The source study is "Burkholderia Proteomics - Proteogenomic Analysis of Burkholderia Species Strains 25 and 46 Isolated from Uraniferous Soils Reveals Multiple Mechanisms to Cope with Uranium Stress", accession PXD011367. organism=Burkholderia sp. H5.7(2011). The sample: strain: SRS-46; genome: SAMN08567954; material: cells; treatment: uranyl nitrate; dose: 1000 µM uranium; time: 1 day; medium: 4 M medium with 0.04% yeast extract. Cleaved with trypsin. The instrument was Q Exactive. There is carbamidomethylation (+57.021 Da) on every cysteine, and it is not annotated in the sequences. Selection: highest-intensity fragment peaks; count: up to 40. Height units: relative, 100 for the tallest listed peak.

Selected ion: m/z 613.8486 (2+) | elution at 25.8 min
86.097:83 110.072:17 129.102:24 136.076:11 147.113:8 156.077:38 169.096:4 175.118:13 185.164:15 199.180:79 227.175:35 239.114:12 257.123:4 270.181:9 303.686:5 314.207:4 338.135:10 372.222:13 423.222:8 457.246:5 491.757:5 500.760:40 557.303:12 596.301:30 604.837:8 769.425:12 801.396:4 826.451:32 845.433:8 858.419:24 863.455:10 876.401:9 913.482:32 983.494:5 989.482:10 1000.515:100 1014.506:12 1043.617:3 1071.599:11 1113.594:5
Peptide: LLSSGGVTRVTH
Confidence in the match: 0.99
PTMs: none
Precursor error: +3.9 ppm
Measured neutral mass: 1225.683 Da
Explained peaks:
86.097 imm(L/I)
110.072 imm(H)
156.077 y(1)
199.180 a(2)
227.175 b(2)
239.114 y(2)-H2O
257.123 y(2)
314.207 b(3)
457.246 y(9)(2+)
491.757 y(10)-H2O(2+)
500.760 y(10)(2+)
557.303 y(11)(2+)
604.837 parent-H2O(2+)
769.425 y(7)
826.451 y(8)
913.482 y(9)
983.494 y(10)-NH3
1000.515 y(10)
1113.594 y(11)